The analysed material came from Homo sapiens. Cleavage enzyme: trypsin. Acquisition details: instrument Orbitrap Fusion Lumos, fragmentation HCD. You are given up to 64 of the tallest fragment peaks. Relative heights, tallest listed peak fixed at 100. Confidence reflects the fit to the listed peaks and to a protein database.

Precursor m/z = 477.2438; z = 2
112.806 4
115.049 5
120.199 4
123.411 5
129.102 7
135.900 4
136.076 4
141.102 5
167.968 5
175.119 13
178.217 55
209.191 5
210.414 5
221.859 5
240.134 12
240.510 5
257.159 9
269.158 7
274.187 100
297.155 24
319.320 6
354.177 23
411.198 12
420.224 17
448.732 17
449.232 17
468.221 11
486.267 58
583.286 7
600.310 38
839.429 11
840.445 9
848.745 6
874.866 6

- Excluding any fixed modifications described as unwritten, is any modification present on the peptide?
  Yes, it is modified: cyclisation to pyroglutamate on the N-terminus and a diglycine remnant of ubiquitin on K2.

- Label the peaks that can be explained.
  y1 at 175.12; y2 at 274.19; y4 at 486.27; y5 at 600.31; b2 at 354.18; b3 at 468.22; y2-NH3 at 257.16; y5-NH3 at 583.29

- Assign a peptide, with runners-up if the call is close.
  (-17.03)-QK(+114.04)NPDVR
Confidence in the match: 0.99
Alternatives: none

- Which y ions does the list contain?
  y1, y2, y4 and y5.

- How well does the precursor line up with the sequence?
  Computed m/z 477.2436, giving +0.4 ppm error.

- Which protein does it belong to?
  Ubiquitin carboxyl-terminal hydrolase 48 (USP48, Q86UV5), residues 200 to 206.